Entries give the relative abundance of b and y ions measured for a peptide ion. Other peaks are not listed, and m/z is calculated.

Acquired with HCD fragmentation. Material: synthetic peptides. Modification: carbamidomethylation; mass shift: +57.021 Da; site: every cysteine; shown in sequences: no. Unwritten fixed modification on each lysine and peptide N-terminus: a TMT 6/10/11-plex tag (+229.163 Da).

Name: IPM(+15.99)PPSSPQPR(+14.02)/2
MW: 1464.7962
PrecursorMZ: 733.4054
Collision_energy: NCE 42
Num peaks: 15
189.135 9 y1
286.187 12 y2
343.254 100 b1
391.711 13 y7^2
440.238 30 y8^2
440.307 9 b2
511.299 20 y4
587.342 11 b3
598.331 12 y5
685.363 9 y6
782.416 26 y7
879.468 46 y8
955.512 1 b7
1026.504 1 y9
1123.556 6 y10

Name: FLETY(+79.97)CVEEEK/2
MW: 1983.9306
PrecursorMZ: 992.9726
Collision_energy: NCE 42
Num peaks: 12
376.276 61 y1
377.239 100 b1
490.323 48 b2
505.318 32 y2
619.365 53 b3
634.361 23 y3
720.413 26 b4
763.404 25 y4
862.472 8 y5
963.443 5 b5
1022.503 11 y6
1123.473 7 b6

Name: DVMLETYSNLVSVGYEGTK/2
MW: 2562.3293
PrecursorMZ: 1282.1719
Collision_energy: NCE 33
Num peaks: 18
345.197 47 b1
376.276 60 y1
444.266 47 b2
477.323 13 y2
534.345 73 y3
575.306 73 b3
663.387 27 y4
688.390 47 b4
817.433 73 b5
826.451 13 y5
883.472 100 y6
918.480 40 b6
982.541 20 y7
1069.573 80 y8
1081.544 20 b7
1395.703 27 b10
1482.800 13 y12
1494.771 20 b11

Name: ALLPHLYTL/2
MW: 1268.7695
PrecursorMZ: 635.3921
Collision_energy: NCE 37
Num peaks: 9
233.150 6 y2
301.207 4 b1
381.247 100 b5^2
414.291 15 b2
437.789 15 b6^2
519.321 2 b7^2
527.375 73 b3
624.428 10 b4
761.487 7 b5

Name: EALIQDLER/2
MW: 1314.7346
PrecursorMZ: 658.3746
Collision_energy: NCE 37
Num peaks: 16
175.119 82 y1
304.162 7 y2
359.213 41 b1
417.246 100 y3
430.250 42 b2
532.273 8 y4
543.334 87 b3
656.418 57 b4
660.331 9 y5
773.415 15 y6
784.477 17 b5
886.499 13 y7
899.504 94 b6
957.536 40 y8
1012.588 11 b7
1141.630 16 b8

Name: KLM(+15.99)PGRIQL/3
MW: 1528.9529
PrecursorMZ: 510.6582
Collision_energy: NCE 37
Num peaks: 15
132.102 24 y1
260.160 13 y2
294.218 80 b1^2
342.214 9 y6^2
350.760 89 b2^2
373.245 4 y3
424.277 98 b3^2
501.315 13 b5^2
529.346 4 y4
586.367 7 y5
587.428 7 b1
635.907 7 b7^2
683.420 100 y6
830.455 7 y7
943.539 4 y8

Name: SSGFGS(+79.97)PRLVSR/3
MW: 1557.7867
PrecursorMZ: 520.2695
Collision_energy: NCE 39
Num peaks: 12
175.119 39 y1
262.151 8 y2
315.706 3 y5^2
317.202 8 b1
361.219 13 y3
364.232 100 y6^2
404.234 8 b2
461.256 34 b3
474.303 28 y4
543.253 1 b8^2
608.324 18 b4
665.346 10 b5

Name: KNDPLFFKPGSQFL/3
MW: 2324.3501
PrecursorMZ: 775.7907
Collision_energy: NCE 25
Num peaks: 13
408.753 100 b3^2
513.821 5 b5^2
587.355 6 b6^2
648.335 12 y6
660.889 3 b7^2
755.437 1 y11^2
816.498 2 b3
839.518 21 b8^2
1005.593 2 y7
1024.101 1 b12^2
1152.661 2 y8
1299.730 1 y9
1509.867 11 y11

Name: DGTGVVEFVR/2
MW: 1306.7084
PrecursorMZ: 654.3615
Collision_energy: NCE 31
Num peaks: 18
175.119 100 y1
274.187 7 y2
345.197 56 b1
402.219 11 b2
421.256 68 y3
503.266 13 b3
550.298 7 y4
560.288 15 b4
649.367 10 y5
659.356 61 b5
748.435 4 y6
758.425 43 b6
805.457 15 y7
887.467 94 b7
906.504 8 y8
963.526 55 y9
1034.536 43 b8
1133.604 30 b9

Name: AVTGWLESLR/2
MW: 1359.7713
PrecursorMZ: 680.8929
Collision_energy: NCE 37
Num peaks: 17
175.119 98 y1
288.203 10 y2
301.207 87 b1
375.235 63 y3
400.276 51 b2
501.323 26 b3
504.278 8 y4
558.345 53 b4
617.362 11 y5
744.424 100 b5
803.441 7 y6
857.508 48 b6
860.462 28 y7
961.510 54 y8
986.551 44 b7
1060.579 45 y9
1073.583 24 b8

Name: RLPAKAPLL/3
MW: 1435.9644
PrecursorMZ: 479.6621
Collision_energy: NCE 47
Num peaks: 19
132.102 20 y1
193.639 100 b1^2
245.186 38 y2
250.181 8 b2^2
298.708 12 b3^2
334.226 19 b4^2
342.239 63 y3
386.271 85 b1
413.276 8 y4
469.815 20 y7^2
499.355 32 b2
512.855 61 b5^2
526.357 73 y8^2
548.374 18 b6^2
596.408 6 b3
596.900 3 b7^2
667.445 59 b4
770.534 2 y5
938.624 7 y7

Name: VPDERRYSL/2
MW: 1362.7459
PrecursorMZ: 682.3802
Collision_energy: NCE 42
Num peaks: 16
132.102 5 y1
219.134 7 y2
329.239 100 b1
347.703 3 y5^2
412.225 16 y6^2
413.735 5 b5^2
491.785 8 b6^2
518.265 15 y8^2
538.298 27 y4
541.318 63 b3
573.317 5 b7^2
616.833 29 b8^2
670.361 15 b4
694.399 19 y5
823.442 30 y6
1035.522 14 y8

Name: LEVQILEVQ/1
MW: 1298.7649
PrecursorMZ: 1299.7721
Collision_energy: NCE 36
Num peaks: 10
147.076 1 y1
246.145 1 y2
343.254 16 b1
472.297 60 b2
571.365 38 b3
699.424 100 b4
812.508 39 b5
925.592 23 b6
1054.635 20 b7
1153.703 2 b8